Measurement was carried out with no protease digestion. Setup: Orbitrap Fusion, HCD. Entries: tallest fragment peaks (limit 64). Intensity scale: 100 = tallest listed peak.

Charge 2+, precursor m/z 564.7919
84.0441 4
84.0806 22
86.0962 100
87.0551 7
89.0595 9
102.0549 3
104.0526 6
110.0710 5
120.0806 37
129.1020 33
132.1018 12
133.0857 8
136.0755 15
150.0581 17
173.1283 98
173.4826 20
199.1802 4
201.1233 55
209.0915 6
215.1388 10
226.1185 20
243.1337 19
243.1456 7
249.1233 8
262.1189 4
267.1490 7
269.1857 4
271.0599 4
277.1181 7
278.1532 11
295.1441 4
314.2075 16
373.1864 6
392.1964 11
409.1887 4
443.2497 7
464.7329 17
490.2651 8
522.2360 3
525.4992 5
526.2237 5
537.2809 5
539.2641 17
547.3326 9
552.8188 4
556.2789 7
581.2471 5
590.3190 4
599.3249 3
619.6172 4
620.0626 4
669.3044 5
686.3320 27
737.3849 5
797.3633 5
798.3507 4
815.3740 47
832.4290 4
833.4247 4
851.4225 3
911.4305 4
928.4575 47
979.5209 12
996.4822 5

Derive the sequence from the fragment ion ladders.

A precursor at m/z 564.7919 with charge 2+ means a neutral mass of 1127.569 Da.

y ladder, read from the C-terminal end, beginning with water plus a proton (19.018):
y1 150.0581: +131.0403 = M
y2 278.1532: +128.0951 = K
y3 392.1964: +114.0432 = N
y4 539.2641: +147.0677 = F
y5 686.3320: +147.0679 = F
y6 815.3740: +129.0420 = E
y7 928.4575: +113.0835 = L/I
The last y ion falls 200.12 short of MH+, which corresponds to maybe L/I + S, or T + V; order not shown

b ladder as read from the N-terminus, with a proton (1.007) as the base:
b2 201.1233: +200.1160 = maybe L/I + S, or T + V; order not shown
b3 314.2075: +113.0842 = L/I
b4 443.2497: +129.0422 = E
b5 590.3190: +147.0693 = F
b6 737.3849: +147.0659 = F
b7 851.4225: +114.0376 = N
b8 979.5209: +128.0984 = K
Taking water and the last b ion from MH+ leaves 131.05 = M

Sequence with mass gaps: (200.1160 Da)LEFFNKM. Leu and Ile weigh the same, so both are written L.

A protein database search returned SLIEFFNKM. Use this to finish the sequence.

SL weighs 200.116, for the gap of 200.1160.
Calculated mass 1127.569 Da; observed 1127.569 Da.

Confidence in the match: 0.99
Assignments: 84.04 = E-H2O immonium, 84.08 = K-NH3 immonium, 86.10 = L/I immonium, 87.06 = N immonium, 102.05 = E immonium, 104.05 = M immonium, 120.08 = F immonium, 150.06 = y1+, 173.13 = a2+, 201.12 = b2+, 215.14 = IE-CO internal, 243.13 = IE internal, 243.15 = NK internal, 249.12 = EF-CO internal, 262.12 = FN internal, 267.15 = FF-CO internal, 277.12 = EF internal, 278.15 = y2+, 295.14 = FF internal, 314.21 = b3+, 392.20 = y3+, 409.19 = FFN internal, 443.25 = b4+, 464.73 = y7++, 490.27 = b8++, 522.24 = y4-NH3+, 537.28 = FFNK internal, 539.26 = y4+, 556.28 = prec-NH3++, 590.32 = b5+, 669.30 = y5-NH3+, 686.33 = y5+, 737.38 = b6+, 797.36 = y6-H2O+, 798.35 = y6-NH3+, 815.37 = y6+, 833.42 = b7-H2O+, 851.42 = b7+, 911.43 = y7-NH3+, 928.46 = y7+, 979.52 = b8+